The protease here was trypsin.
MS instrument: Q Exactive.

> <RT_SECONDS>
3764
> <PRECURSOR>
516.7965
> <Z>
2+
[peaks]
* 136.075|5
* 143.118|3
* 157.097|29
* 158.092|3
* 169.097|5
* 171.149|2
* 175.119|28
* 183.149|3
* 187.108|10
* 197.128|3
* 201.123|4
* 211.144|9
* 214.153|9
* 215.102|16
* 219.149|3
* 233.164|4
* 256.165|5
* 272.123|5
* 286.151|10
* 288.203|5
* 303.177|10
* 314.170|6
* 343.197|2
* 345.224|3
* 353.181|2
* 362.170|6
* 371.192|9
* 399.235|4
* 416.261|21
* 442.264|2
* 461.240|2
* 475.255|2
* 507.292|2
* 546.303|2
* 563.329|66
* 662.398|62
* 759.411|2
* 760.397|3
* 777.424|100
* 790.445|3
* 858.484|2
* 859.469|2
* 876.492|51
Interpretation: GVVDVFIQR [firm, 99%]
Matched intensity: 87%; Cleavages seen: 7 of 8; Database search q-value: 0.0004; Neutral mass: 1031.578 Da
Identified fragments:
ion	m/z
y1 +R	175.119
y2 +Q	303.177
y3 +I	416.261
y4 +F	563.329
y5 +V	662.398
y6 +D	777.424
y7 +V	876.492
b2 +GV	157.097
b3 +V	256.165
b4 +D	371.192
y1-NH3	158.092
y2-NH3	286.151
y3-NH3	399.235
y4-NH3	546.303
y6-H2O	759.411
y6-NH3	760.397
y7-NH3	859.469
b4-H2O	353.181
a4	343.197
internal VD-CO	187.108
internal VD	215.102
internal VVD	314.170
internal DVF	362.170
internal VDVF	461.240
internal DVFI	475.255